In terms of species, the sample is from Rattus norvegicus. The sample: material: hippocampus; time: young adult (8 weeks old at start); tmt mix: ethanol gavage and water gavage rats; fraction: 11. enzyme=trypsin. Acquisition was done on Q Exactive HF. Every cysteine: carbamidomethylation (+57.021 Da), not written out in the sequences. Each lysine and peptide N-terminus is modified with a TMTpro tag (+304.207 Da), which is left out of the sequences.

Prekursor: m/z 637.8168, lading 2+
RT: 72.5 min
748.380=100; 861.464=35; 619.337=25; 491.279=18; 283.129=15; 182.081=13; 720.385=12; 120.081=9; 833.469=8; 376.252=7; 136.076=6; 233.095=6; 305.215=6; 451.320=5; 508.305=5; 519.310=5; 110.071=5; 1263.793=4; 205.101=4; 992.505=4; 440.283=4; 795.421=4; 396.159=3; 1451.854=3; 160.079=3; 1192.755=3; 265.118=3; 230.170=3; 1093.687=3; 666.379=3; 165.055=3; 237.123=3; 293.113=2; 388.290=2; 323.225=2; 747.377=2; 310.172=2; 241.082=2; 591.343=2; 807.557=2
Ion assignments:
182.081 → y1+ +Y
283.129 → y2+ +T
376.252 → b1+ +A
491.279 → b2+ +D
619.337 → b3+ +Q
748.380 → b4+ +E
861.464 → b5+ +L
992.505 → b6+ +M
265.118 → y2-H2O+
396.159 → y3-H2O+
591.343 → a3+
720.385 → a4+
833.469 → a5+
205.101 → internal MT-CO
233.095 → internal MT
136.076 → immonium Y
305.215 → tag ion
Interpretation: ADQELMTY
Posterior probability: 99%
Close rivals: none found
Modified residues: only the fixed ones; Precursor mass error: +0.4 ppm; Intensity explained: 77%; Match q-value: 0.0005; Protein's organism: Rattus norvegicus; Specificity: one end was not made by the enzyme; Order not fixed by the main ion series: none